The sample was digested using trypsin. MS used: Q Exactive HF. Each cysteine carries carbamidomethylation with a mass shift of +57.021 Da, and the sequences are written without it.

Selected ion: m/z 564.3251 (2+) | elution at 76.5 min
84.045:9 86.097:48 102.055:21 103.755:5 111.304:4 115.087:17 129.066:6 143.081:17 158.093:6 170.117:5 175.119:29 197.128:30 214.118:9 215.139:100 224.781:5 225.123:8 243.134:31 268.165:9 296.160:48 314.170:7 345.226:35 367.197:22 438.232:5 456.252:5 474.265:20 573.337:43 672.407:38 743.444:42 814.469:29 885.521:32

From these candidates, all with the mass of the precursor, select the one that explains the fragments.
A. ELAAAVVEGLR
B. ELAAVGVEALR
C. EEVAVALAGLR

It is A, ELAAAVVEGLR.

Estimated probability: 99%
Peak identities: 175.119: y1, 345.226: y3, 474.265: y4, 573.337: y5, 672.407: y6, 743.444: y7, 814.469: y8, 885.521: y9, 243.134: b2, 314.170: b3, 456.252: b5, 158.093: y1-NH3, 225.123: b2-H2O, 296.160: b3-H2O, 367.197: b4-H2O, 438.232: b5-H2O, 102.055: a1, 215.139: a2, 115.087: AA-CO internal, 143.081: AA internal, 214.118: AAA internal, 84.045: immonium E-H2O, 86.097: immonium L/I